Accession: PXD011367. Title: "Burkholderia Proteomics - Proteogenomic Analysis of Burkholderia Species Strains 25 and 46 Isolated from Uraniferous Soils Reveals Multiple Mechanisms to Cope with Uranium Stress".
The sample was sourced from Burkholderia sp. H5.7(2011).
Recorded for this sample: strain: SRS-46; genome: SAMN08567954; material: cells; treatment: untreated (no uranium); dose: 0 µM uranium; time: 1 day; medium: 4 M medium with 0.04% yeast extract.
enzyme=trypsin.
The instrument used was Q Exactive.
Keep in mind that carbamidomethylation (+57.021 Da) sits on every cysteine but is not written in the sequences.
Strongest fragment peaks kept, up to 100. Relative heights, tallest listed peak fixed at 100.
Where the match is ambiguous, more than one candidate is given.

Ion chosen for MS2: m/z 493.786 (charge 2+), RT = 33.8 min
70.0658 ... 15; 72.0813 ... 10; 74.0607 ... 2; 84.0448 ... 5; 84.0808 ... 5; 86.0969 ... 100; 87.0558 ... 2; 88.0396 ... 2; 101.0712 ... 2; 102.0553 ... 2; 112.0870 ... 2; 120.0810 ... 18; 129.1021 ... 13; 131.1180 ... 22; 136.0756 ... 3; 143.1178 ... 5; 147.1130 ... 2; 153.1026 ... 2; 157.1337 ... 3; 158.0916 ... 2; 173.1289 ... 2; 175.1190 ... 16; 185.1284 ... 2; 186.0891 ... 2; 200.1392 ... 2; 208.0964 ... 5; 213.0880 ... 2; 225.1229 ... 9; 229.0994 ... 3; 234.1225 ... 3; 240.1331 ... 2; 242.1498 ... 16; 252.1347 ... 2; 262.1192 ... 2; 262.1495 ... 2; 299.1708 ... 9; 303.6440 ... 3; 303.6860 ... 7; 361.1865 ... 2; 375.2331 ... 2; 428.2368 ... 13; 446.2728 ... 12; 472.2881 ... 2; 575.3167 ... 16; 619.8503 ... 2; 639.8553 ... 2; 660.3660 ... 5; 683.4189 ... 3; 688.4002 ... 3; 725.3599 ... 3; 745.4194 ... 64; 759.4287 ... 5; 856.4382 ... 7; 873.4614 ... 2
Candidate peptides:
1. LQGIEALSR (confidence 99%)
Formula: C42H75N13O14
Calculated monoisotopic mass: 985.5556 Da
Share of listed intensity explained: 63%
Bonds covered: 7 of 8
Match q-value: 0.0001
Precursor neutral mass: 985.557 Da
Peak assignments: 86.0969 (imm(L/I)) | 745.4194 (y7) | 575.3167 (y5) | 175.1190 (y1) | 242.1498 (b2) | 428.2368 (y8-H2O++) | 446.2728 (y4) | 299.1708 (b3) | 225.1229 (b2-NH3) | 84.0448 (imm(E-H2O)) | 157.1337 (internal AL-CO) | 688.4002 (y6) | 112.0870 (imm(R-NH3)) | 101.0712 (imm(Q)) | 375.2331 (y3) | 102.0553 (imm(E)) | 262.1495 (y2) | 186.0891 (internal QG) | 185.1284 (internal AL) | 158.0916 (y1-NH3)